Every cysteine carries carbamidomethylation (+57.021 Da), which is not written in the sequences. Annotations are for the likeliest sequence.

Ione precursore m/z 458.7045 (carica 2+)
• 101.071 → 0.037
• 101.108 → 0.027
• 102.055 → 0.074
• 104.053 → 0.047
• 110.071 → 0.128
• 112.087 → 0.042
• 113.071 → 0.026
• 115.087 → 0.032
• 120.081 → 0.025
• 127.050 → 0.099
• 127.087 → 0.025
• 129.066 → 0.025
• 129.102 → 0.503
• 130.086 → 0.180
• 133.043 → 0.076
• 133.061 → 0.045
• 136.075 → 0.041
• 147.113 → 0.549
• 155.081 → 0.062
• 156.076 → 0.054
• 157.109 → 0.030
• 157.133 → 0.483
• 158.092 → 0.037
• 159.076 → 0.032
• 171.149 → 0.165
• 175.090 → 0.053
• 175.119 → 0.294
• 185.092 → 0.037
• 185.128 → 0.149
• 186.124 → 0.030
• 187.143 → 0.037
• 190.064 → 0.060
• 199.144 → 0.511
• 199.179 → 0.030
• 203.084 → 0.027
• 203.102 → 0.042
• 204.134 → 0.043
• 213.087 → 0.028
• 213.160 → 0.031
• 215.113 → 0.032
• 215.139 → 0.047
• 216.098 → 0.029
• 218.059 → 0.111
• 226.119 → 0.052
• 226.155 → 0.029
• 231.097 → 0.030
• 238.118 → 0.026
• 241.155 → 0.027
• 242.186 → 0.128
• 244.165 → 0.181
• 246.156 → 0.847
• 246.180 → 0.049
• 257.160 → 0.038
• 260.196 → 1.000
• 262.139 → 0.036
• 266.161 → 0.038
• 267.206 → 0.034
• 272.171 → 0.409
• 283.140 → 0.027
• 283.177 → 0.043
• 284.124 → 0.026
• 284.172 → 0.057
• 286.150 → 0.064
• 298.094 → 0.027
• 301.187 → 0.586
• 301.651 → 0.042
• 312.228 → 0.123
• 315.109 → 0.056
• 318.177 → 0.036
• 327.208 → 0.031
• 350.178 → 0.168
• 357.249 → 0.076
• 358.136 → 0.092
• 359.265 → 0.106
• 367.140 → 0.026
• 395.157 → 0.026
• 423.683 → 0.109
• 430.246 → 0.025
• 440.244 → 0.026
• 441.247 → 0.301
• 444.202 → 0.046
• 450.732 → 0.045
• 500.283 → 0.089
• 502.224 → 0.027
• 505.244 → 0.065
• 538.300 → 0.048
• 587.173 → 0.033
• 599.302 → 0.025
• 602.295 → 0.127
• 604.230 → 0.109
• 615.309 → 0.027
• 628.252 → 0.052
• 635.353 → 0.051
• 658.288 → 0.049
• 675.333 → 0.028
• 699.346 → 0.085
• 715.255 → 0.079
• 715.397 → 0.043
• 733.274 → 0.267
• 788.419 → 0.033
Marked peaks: 101.108 is Imm-K | 104.053 is Imm-M | 129.102 is y1-18 | 130.086 is y1-17 | 133.043 is a1 | 147.113 is y1 | 190.064 is a2 | 218.059 is b2 | 301.651 is y5^2+ | 315.109 is b3 | 318.177 is y6-64^2+ | 350.178 is y6^2+ | 441.247 is y4-64 | 505.244 is y4 | 538.300 is y5-64 | 602.295 is y5 | 635.353 is y6-64 | 699.346 is y6
Candidate peptides: {"CGPPPM[Oxidation]NK": 0.90}
Formula: C37H61N11O12S2; Calculated monoisotopic mass: 915.3943 Da; Precursor error: +0.2 ppm; Order not fixed by the main ion series: C1-G2, P5-N7

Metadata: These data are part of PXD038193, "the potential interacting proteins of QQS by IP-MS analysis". The sample material stems from Arabidopsis thaliana. Recorded for this sample: material: anthers; time: flower stage 12-15; genotype: QQS overexpression (35S:QQS-Flag); extract: anti-FLAG immunoprecipitation. Enzymatic digestion was performed using trypsin. How were the spectra acquired? On LTQ, using HCD.